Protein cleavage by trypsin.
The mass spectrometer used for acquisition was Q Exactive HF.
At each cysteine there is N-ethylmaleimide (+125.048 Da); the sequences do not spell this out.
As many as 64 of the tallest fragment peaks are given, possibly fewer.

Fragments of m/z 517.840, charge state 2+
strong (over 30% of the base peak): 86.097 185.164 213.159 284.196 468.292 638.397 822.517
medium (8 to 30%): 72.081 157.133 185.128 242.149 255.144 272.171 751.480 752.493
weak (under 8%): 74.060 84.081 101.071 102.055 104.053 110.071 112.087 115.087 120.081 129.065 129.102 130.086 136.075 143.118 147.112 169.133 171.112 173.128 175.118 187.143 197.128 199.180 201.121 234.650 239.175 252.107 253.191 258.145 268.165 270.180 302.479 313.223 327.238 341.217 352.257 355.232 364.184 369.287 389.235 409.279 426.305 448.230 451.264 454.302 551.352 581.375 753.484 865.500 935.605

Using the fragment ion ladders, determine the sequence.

With a charge of 2+, the precursor at m/z 517.840 amounts to 1033.665 Da as a neutral molecule.

Take water plus a proton (19.018) as the start and read the y series from the C-terminus:
y1 175.118: +156.100 = R
y2 272.171: +97.053 = P
y4 468.292: +196.121 = a gap, perhaps P + V
y5 581.375: +113.083 = L/I
y6 638.397: +57.022 = G
y7 751.480: +113.083 = L/I
y8 822.517: +71.037 = A
y9 935.605: +113.088 = L/I
MH+ minus the last y ion: 99.07 = V

b series (read from the N-terminus; start 1.007, a proton):
b2 213.159: +212.152 = a gap, perhaps L/I + V
b3 284.196: +71.037 = A
b5 454.302: +170.106 = a gap, perhaps A + V, or G + L/I

That gives VLALGL{196.121}PR; these steps do not settle the rest. Mass does not tell L from I, so L stands for either.

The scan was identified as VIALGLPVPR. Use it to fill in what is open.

196.121: PV, 196.121 by calculation
Its calculated mass is 1033.665 Da, and the precursor gives 1033.665.

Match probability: 0.99
What each peak is:
72.081: imm V
86.097: imm L/I
112.087: imm R-NH3
143.118: int(LG-CO)
157.133: int(IA-CO)
169.133: int(PV-CO)
171.112: int(LG)
175.118: y1
185.128: int(IA)
185.164: a2
197.128: int(PV)
213.159: b2
242.149: int(ALG)
255.144: y2-NH3
268.165: int(GLP)
272.171: y2
284.196: b3
355.232: int(IALG)
426.305: a5
451.264: y4-NH3
454.302: b5
468.292: y4
581.375: y5
638.397: y6
751.480: y7
822.517: y8
935.605: y9